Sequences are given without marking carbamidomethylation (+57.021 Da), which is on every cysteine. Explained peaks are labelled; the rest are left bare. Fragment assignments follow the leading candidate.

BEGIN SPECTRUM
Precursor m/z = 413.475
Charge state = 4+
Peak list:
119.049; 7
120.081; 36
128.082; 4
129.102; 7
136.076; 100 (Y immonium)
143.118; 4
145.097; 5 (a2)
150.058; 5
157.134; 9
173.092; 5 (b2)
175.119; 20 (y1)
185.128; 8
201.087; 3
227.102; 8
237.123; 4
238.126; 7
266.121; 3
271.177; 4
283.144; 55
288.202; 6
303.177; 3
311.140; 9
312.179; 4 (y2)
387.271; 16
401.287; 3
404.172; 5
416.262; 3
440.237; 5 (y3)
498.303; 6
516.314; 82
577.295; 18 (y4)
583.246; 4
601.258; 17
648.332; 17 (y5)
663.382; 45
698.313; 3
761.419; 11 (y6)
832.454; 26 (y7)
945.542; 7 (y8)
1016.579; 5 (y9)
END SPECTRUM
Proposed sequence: TAVAEYAIALAHQHR (near certain, 99%)
Mods: none
Molecular formula: C73H115N23O21
Calculated mass: 1649.8638 Da
Explained intensity: 38%
Backbone bonds with an ion: 10 of 14
Organism: Nematostella vectensis
Precursor neutral mass: 1649.871 Da
Stretches of unproven order: T1-A2, V3-Y6

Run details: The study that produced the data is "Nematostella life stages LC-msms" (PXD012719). Origin (species): Nematostella vectensis. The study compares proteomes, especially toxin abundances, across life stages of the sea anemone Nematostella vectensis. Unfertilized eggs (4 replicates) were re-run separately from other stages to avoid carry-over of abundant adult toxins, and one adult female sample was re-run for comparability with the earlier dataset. The enzyme used for digestion was trypsin. Instrument for these spectra: Q Exactive. Fragments with a clear isotope pattern were recalculated as singly charged ions.